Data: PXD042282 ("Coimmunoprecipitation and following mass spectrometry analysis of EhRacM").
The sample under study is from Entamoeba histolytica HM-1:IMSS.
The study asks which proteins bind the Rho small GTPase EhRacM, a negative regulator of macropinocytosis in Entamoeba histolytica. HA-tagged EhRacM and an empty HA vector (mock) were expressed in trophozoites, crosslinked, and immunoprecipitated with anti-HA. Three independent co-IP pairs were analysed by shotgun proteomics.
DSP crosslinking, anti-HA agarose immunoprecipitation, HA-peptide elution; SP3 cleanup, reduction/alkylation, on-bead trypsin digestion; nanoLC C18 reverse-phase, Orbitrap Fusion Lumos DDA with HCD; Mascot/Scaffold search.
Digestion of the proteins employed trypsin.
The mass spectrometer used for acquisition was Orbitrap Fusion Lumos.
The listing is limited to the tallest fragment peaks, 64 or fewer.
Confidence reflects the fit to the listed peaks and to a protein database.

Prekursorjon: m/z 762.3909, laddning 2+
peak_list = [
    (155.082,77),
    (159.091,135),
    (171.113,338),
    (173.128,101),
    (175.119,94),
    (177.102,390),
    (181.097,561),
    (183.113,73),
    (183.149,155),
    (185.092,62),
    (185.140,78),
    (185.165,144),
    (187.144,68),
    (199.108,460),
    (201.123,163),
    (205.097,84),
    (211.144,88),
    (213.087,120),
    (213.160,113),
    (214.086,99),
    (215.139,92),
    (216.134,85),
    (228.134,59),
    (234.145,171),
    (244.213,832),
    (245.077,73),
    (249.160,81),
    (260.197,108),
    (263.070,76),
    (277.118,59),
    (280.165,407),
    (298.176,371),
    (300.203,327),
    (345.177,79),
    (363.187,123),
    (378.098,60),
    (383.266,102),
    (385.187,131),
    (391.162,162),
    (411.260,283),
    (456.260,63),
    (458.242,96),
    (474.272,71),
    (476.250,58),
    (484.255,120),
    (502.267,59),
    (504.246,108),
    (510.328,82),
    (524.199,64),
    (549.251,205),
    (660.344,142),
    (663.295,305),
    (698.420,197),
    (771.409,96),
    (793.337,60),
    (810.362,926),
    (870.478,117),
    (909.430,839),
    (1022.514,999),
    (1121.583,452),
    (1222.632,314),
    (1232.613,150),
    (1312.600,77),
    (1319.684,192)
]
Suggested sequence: GFPTVLVFNGEESK
Estimated probability: 0.99
Modified residues: none
Chemical formula: C70H106N16O22
Calculated monoisotopic mass: 1522.7668 Da
Explained intensity: 69%
Bond coverage: 10 of 13
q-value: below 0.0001
Neutral mass: 1522.767 Da
Stretches of unproven order: G1-F2, G10-E11, S13-K14
Matched peaks: 1022.514 y9, 810.362 y7, 909.430 y8, 181.097 int. PT-H2O, 199.108 int. PT, 1121.583 y10, 280.165 int. PTV-H2O, 177.102 a2, 298.176 int. PTV, 171.113 int. PT-CO, 1222.632 y11, 663.295 y6, 411.260 int. PTVL, 549.251 y5, 1319.684 y12, 234.145 y2, 201.123 int. TV, 185.165 int. VL-CO, 660.344 y12²⁺, 385.187 b4-H2O, 363.187 y3, 484.255 b5-H2O, 213.160 int. VL, 173.128 int. TV-CO, 216.134 y2-H2O, 205.097 b2, 510.328 int. PTVLV, 345.177 y3-H2O, 183.113 int. TV-H2O, 474.272 a5, 793.337 y7-NH3, 502.267 b5